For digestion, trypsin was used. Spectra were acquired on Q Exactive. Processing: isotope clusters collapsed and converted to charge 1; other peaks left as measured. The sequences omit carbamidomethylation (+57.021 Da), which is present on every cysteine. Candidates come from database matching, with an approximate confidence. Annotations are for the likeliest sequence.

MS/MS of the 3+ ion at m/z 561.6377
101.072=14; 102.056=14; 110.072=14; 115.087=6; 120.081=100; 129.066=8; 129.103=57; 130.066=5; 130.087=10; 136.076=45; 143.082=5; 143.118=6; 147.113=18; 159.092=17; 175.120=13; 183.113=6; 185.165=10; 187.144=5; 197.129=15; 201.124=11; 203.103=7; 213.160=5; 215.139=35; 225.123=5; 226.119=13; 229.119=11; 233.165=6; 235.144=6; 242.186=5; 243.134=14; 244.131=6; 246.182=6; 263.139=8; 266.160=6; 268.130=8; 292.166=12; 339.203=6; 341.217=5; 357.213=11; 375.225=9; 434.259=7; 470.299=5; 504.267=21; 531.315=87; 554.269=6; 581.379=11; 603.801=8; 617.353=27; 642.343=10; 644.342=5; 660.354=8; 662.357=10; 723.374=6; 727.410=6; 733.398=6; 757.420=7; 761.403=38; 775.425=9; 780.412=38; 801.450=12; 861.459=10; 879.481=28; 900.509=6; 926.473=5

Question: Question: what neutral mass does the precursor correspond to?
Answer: Neutral mass: 1681.891 Da; formula: (m/z − 1.00728) × 3.

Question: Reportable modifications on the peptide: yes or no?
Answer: No reportable modification.

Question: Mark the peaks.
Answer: 147.113 y1 +K, 246.182 y2 +V, 434.259 y4 +ST, 531.315 y5 +P, 266.160 y5 2+, 660.354 y6 +E, 761.403 y7 +T, 229.119 b2 +LD, 357.213 b3 +K, 470.299 b4 +I, 775.425 b7 +FGT, 129.103 y1-H2O, 130.087 y1-NH3, 642.343 y6-H2O, 339.203 b3-H2O, 757.420 b7-H2O, 201.124 a2, 102.056 immonium E, 120.081 immonium F

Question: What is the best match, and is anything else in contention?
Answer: LDKIFGTFTEPSTVK
Assignment confidence: confident

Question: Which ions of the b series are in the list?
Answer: b2, b3, b4 and b7.